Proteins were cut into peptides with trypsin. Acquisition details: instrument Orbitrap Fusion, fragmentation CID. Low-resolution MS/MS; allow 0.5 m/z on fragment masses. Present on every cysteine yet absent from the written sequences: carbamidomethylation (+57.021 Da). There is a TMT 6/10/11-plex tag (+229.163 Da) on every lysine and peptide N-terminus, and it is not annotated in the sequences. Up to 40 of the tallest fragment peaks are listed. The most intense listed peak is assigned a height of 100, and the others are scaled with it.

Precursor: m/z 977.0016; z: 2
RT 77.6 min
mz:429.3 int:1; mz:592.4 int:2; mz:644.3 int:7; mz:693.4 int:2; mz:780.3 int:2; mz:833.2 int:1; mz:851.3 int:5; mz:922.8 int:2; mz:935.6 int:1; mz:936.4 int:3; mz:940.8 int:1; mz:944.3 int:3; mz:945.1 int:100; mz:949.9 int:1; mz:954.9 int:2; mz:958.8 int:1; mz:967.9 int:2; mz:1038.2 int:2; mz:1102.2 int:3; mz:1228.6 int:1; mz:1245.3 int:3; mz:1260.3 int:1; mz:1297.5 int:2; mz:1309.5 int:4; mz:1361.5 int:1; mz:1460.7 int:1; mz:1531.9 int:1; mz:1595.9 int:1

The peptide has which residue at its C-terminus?
Arginine, written R.

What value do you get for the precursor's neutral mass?
Neutral mass: 1951.989 Da; formula: (m/z − 1.00728) × 2.

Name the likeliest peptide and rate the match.
QAYTSAPM(ox)VDNELLR 99%

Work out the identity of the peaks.
* 592.4 = b3+
* 644.3 = y5+
* 851.3 = b6+
* 1102.2 = y9+
* 1309.5 = b10+